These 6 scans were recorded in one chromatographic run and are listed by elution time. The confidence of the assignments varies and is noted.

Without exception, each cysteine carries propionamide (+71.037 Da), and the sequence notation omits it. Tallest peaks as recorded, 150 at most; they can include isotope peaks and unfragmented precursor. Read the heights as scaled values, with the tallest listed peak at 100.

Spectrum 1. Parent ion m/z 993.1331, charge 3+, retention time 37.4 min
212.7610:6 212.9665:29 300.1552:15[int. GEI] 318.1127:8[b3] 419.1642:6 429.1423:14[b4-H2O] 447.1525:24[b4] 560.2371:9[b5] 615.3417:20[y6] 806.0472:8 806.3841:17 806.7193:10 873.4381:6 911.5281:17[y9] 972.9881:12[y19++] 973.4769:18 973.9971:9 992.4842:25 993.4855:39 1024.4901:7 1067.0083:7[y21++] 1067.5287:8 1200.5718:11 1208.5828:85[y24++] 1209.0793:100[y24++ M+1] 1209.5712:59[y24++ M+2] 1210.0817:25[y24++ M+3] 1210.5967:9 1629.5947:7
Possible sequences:
#1 EMGEIPGESTPTESSTESSQPAKPVSGQK as its M+2 isotope [90%]
Intensity explained: 65%
Residues the ladder does not order: E1-G3, P6-E8, S9-T10, P11-Q20, P21-K23, P24-K29

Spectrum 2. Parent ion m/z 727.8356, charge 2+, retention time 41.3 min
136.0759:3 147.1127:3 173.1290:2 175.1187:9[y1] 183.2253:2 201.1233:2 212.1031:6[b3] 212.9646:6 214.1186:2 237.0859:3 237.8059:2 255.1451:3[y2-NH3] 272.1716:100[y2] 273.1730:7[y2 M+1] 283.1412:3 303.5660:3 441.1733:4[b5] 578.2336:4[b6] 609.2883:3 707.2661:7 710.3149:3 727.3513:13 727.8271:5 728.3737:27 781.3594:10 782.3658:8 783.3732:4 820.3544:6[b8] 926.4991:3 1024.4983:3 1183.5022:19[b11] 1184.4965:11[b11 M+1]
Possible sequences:
#1 PGGNDHEIFTDPR [99%]
Intensity explained: 59%
Residues the ladder does not order: P1-G3, N4-D5, E7-I8, F9-D11

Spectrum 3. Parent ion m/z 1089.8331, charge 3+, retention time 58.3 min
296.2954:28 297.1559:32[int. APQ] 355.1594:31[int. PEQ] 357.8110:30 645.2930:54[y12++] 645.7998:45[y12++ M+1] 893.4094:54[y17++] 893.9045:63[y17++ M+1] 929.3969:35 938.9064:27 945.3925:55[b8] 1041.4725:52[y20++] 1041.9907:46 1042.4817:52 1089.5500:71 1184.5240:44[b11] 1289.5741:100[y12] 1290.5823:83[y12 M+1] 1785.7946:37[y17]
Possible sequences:
#1 CSETPEQVPAAPQAPGVENPPEADCMIGTGK as its M+2 isotope [60%]
#2 something unlisted [40%]

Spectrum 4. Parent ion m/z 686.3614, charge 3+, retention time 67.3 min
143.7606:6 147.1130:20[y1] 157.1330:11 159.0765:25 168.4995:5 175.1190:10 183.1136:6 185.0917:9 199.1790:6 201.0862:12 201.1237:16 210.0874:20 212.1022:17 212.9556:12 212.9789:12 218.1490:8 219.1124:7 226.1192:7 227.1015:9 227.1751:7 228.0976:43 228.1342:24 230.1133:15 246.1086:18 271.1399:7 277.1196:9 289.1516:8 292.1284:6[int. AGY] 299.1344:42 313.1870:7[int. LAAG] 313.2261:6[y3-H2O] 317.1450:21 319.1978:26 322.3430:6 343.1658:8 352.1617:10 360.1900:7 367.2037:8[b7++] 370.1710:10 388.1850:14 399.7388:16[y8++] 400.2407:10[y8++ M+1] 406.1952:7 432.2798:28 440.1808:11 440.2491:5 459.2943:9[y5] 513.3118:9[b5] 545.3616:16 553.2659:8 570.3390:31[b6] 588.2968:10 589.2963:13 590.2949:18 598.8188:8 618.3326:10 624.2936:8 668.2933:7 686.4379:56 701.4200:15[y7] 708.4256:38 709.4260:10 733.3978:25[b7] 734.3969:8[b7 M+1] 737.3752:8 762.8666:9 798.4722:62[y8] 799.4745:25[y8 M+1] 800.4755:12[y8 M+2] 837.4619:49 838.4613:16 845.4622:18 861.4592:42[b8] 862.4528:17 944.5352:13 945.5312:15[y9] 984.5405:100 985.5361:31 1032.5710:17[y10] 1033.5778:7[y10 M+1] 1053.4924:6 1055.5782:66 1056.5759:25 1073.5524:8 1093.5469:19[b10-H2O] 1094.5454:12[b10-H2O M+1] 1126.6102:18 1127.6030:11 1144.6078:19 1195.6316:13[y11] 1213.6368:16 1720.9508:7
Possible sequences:
#1 RTLAAGYQYSFPELGAALK as its M+1 isotope [90%]
Intensity explained: 25%
Residues the ladder does not order: R1-A5, E13-L14, G15-L18

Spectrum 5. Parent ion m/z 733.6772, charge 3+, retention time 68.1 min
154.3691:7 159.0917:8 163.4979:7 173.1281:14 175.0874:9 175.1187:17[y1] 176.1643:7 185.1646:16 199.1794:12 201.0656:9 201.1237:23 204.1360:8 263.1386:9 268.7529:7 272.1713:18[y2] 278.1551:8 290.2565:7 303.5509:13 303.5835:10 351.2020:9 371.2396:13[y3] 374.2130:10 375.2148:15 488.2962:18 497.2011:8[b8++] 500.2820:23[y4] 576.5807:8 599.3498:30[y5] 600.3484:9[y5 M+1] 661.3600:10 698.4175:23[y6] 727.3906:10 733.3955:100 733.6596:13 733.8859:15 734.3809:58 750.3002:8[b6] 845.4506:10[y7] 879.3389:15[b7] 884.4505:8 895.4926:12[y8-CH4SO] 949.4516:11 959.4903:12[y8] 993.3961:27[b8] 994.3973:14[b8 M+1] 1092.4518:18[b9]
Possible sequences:
#1 ARN[+0.9840]DEYENVFNM[+15.9949]VVEVPR as its M+1 isotope [90%]
Intensity explained: 36%
Residues the ladder does not order: A1-Y6

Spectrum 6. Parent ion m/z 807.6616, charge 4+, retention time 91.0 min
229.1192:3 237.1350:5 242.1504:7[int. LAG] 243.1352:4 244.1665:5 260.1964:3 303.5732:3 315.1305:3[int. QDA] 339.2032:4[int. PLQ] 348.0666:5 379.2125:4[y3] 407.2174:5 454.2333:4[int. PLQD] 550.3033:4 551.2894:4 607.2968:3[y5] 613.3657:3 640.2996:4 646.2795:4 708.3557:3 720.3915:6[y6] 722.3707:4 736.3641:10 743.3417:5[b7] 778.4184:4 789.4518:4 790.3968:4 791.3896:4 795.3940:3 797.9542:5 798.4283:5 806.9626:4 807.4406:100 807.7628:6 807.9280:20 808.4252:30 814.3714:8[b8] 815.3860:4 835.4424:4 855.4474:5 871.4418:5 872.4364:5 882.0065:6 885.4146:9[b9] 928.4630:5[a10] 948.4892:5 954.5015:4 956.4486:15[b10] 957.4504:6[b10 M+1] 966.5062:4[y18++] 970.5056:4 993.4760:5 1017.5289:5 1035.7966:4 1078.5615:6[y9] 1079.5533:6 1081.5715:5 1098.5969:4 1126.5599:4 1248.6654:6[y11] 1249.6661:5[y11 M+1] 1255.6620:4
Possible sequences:
#1 RLDDGDAAAAPLQDAELALAGINMLLNNGFR as its M+2 isotope [75%]
#2 RLDDGDAAAAPLQ[+0.9840]DAELALAGINMLLNNGFR as its M+1 isotope [15%]

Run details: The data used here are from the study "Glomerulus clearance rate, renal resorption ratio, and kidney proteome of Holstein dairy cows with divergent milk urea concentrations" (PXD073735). Species of origin: Bos taurus. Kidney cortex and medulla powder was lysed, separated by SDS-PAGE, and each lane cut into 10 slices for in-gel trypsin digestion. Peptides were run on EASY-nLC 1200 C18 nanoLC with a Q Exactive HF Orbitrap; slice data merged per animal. The sample: strain: German Holstein; material: kidney cortex and medulla; medium: total mixed ration, 15% crude protein. Digestion enzyme: trypsin. MS/MS acquired on Q Exactive HF.